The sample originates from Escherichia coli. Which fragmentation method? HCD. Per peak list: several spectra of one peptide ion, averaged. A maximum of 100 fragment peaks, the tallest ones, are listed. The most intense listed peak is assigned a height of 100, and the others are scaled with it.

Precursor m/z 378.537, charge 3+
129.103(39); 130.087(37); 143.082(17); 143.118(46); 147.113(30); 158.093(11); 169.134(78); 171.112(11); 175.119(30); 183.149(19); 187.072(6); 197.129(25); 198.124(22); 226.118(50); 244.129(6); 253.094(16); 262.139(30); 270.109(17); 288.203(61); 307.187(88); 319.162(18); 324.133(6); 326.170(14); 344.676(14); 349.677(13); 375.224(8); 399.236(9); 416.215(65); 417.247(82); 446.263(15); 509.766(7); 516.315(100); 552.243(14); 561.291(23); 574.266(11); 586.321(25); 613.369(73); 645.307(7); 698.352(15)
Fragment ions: 129.103 y(1)-18, 130.087 y(1)-17, 147.113 y(1), 198.124 a(2), 226.118 b(2), 244.129 y(2)-18, 262.139 y(2), 324.133 int HDA, 344.676 b(6)(2+), 349.677 y(6)(2+), 375.224 y(3), 446.263 y(4), 509.766 y(9)-18(2+), 561.291 y(5), 698.352 y(6)
Proposed peptide: PQPLHDALDK
How sure: 99%
Molecular formula: C50H80N14O16; Monoisotopic mass: 1132.5877 Da